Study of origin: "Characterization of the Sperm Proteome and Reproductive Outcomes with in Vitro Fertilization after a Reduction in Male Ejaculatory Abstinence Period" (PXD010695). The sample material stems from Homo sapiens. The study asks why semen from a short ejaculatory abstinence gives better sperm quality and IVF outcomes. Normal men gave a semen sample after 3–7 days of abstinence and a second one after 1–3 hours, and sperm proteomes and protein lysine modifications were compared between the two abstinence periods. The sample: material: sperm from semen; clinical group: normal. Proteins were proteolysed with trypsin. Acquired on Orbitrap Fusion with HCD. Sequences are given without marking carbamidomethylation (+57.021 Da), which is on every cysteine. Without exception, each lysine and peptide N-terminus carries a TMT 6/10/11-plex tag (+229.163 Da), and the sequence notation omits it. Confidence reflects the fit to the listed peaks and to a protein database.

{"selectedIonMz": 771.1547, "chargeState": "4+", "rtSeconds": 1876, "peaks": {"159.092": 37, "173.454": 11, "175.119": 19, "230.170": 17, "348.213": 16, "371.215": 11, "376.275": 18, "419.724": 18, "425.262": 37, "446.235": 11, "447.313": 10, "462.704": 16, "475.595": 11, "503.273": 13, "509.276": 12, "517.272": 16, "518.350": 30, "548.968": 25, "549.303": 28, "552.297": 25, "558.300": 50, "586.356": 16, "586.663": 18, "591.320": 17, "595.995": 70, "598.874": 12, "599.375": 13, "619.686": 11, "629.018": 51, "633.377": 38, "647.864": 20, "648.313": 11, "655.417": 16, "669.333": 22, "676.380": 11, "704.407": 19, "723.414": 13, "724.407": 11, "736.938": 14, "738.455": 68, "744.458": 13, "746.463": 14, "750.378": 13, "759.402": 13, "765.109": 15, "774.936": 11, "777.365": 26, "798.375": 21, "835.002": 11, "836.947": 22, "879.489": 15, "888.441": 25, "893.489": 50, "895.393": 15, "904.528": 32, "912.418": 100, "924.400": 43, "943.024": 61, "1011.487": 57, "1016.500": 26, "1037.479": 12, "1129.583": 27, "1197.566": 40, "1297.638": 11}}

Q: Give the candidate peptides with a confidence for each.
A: GIWHN(+0.98)DNKTFLVWVNEEDHLR (0.85); else GIWHNDN(+0.98)KTFLVWVNEEDHLR (0.10)
These differ only in where the modification sits.

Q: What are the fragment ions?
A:
159.09,immonium W
175.12,y1
230.17,whole tag
419.72,b5++
425.26,y3
475.60,b8+++
509.28,b9+++
558.30,b10+++
586.36,b3
596.00,b11+++
629.02,b12+++
669.33,y5
723.41,b4
798.38,y6
836.95,b10++
893.49,b11++
895.39,y7-NH3
912.42,y7
943.02,b12++
1011.49,y8
1197.57,y9

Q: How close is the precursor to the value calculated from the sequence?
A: theoretical_mz=771.1541; error=+0.7 ppm.

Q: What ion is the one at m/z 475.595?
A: What appears at m/z 475.595 is b8+++, namely the first 8 residues (GIWHNDNK), charge 3+.